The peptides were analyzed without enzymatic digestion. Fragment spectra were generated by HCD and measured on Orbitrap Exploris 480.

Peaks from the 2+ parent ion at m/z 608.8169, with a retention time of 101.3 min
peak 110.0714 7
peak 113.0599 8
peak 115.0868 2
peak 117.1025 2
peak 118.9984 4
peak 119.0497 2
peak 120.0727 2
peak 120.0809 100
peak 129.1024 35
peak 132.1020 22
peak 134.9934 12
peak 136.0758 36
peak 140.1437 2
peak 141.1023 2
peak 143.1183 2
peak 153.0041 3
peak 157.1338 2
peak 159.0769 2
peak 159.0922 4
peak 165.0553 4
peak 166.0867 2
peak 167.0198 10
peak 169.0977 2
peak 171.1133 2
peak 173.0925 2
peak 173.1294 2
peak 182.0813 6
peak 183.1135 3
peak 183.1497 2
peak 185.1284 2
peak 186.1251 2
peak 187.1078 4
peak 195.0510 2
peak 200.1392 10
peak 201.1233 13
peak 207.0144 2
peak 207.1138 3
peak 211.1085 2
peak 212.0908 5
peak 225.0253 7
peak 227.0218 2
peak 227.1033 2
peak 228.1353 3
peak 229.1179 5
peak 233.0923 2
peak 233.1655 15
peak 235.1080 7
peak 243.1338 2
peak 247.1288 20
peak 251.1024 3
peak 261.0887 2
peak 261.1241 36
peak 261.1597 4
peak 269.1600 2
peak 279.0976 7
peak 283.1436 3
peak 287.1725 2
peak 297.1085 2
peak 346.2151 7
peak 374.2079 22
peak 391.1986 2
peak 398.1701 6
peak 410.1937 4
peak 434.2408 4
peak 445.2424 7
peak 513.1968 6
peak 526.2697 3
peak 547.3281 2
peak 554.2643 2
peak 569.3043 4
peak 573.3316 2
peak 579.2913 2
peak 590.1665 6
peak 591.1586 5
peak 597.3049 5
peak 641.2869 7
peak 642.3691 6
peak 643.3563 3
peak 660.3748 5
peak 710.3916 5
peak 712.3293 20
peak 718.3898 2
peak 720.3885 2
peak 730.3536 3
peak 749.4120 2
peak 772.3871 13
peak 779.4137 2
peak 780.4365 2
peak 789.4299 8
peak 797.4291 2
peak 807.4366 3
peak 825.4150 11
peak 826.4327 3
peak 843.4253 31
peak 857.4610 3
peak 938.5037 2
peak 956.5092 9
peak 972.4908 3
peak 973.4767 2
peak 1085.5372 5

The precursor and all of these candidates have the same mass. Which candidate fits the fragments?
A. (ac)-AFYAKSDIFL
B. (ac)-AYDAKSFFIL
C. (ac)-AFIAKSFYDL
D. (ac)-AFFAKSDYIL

The answer is C. Series b and y, matched ions: 4 for A, 2 for B, 14 for C and 4 for D.

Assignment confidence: secure, 99%
Fragment assignments: 132.1020 y1 | 247.1288 y2 | 410.1937 y3 | 772.3871 y6 | 843.4253 y7 | 956.5092 y8 | 261.1241 b2 | 374.2079 b3 | 445.2424 b4 | 573.3316 b5 | 287.1725 b5^2 | 660.3748 b6 | 807.4366 b7 | 1085.5372 b9 | 229.1179 y2-18 | 825.4150 y7-18 | 938.5037 y8-18 | 642.3691 b6-18 | 643.3563 b6-17 | 789.4299 b7-18 | 346.2151 a3 | 157.1338 int(IA-28) | 185.1284 int(IA) | 200.1392 int(AK) | 207.1138 int(SF-28) | 233.1655 int(FI-28) | 235.1080 int(SF) | 251.1024 int(YD-28) | 261.1597 int(FI) | 279.0976 int(YD) | 398.1701 int(SFY) | 434.2408 int(AKSF) | 513.1968 int(SFYD) | 526.2697 int(KSFY) | 120.0809 immonium F | 136.0758 immonium Y